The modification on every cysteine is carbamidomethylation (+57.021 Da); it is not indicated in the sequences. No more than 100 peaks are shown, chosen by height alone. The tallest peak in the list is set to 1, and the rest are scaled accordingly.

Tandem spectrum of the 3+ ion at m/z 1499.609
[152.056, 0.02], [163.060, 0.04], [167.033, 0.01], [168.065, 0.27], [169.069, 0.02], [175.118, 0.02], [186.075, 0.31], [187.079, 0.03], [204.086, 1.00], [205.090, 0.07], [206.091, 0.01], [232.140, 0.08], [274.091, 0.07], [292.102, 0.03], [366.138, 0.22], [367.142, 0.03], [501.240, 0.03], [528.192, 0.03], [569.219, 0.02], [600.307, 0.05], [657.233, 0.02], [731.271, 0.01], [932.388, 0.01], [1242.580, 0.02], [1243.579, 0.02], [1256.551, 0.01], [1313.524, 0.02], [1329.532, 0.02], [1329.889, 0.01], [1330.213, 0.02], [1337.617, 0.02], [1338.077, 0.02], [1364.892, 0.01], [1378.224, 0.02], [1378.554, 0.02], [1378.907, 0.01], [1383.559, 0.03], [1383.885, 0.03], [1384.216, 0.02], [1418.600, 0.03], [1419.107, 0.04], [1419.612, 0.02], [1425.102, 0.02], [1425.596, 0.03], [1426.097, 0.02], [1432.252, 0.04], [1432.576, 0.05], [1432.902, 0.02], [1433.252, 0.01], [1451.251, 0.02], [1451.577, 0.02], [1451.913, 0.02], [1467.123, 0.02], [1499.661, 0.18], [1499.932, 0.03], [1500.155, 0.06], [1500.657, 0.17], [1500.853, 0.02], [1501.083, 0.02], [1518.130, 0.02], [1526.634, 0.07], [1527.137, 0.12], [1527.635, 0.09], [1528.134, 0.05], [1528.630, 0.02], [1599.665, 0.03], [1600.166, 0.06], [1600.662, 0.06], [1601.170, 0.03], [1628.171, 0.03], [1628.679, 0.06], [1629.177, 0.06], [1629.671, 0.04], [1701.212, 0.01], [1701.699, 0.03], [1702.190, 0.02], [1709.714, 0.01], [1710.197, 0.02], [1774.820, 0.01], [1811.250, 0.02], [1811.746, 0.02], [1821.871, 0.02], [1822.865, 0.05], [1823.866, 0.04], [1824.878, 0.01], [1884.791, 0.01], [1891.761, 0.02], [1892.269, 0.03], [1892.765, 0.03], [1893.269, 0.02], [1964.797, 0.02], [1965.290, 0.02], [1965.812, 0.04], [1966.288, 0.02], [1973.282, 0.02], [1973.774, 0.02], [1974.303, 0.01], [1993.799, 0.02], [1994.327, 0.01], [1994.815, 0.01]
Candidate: GYYNQSEAGSHTLQSMYGCDVGPDGR with an N-glycan of about 1648 Da, composition not settled
Chance of being right: 90%
Neutral mass: 4495.805 Da
Fragment matches: y1 at 175.118, y2 at 232.140, y5 at 501.240, y6 at 600.307, y9 at 932.388, y12 at 1313.524, b25-NH3++ at 1329.532, oxonium HexNAc-2H2O at 168.065, oxonium HexNAc-H2O at 186.075, oxonium HexNAc at 204.086, oxonium HexHexNAc at 366.138, oxonium Hex2HexNAc at 528.192, Y1++ at 1526.634, Y1+Fuc++ at 1599.665, Y2++ at 1628.171, Y2+Fuc++ at 1701.212, oxonium HexNAc-2H2O 13C at 169.069, oxonium HexNAc-H2O 13C at 187.079, oxonium HexNAc 13C at 205.090, oxonium HexNAc 13C2 at 206.091, oxonium HexHexNAc 13C at 367.142, Y1++ 13C at 1527.137, Y1++ 13C2 at 1527.635, Y1++ 13C3 at 1528.134, Y1+Fuc++ 13C at 1600.166, Y1+Fuc++ 13C2 at 1600.662, Y1+Fuc++ 13C3 at 1601.170, Y2++ 13C at 1628.679, Y2++ 13C2 at 1629.177, Y2++ 13C3 at 1629.671

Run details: The protease used was trypsin. The method of fragmentation was HCD.